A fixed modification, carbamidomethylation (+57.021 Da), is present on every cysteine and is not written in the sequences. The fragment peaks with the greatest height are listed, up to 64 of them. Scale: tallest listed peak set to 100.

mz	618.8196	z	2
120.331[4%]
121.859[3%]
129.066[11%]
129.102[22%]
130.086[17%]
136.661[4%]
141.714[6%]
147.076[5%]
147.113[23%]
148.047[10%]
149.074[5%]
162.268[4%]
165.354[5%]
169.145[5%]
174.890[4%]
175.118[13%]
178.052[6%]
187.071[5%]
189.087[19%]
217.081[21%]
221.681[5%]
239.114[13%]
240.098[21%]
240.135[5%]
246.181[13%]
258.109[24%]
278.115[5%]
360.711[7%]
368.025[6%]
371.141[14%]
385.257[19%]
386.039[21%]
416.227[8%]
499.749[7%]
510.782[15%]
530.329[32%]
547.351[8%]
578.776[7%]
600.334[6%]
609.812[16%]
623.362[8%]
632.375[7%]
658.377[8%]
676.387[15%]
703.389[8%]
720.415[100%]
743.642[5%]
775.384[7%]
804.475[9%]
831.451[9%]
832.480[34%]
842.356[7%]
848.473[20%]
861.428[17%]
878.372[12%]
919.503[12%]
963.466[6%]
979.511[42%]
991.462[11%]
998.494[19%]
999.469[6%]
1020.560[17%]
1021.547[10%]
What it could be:
1. SETDKETSLVK, probability 0.99
Modified residues: none
Elemental formula: C51H89N13O22
Explained intensity: 28%
Cleavages seen: 7 of 10
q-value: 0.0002
From protein: Centrosomal protein of 170 kDa (CEP170, Q5SW79)
Location: 732-742
Species: Homo sapiens
Neutral mass: 1235.625 Da
Residues whose order the peaks leave open: S1-E2, E6-S8
Ion assignments:
* 129.102 = y1-H2O
* 130.086 = y1-NH3
* 147.113 = y1
* 189.087 = a2
* 217.081 = b2
* 246.181 = y2
* 510.782 = y9^2+
* 609.812 = parent-H2O^2+
* 658.377 = y6-H2O
* 676.387 = y6
* 804.475 = y7
* 878.372 = b8
* 919.503 = y8
* 963.466 = a9
* 991.462 = b9
* 1020.560 = y9

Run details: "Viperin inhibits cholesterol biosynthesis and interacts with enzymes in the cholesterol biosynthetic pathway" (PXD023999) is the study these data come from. The biological source of the sample is Homo sapiens. The study asks how the antiviral protein viperin affects cholesterol biosynthesis and which proteins it binds. FLAG-tagged viperin or empty vector was expressed in HEK293T cells, and anti-FLAG immunoprecipitates were analysed by label-free proteomics in triplicate to define the viperin interactome. Conditions of this sample: strain: HEK293T; material: cells; genotype: 3x-FLAG-viperin overexpression; treatment: anti-FLAG pull-down; extract: anti-FLAG immunoprecipitation. The protein sample was treated with trypsin for digestion. The spectra come from Orbitrap Fusion, and fragmentation was by HCD.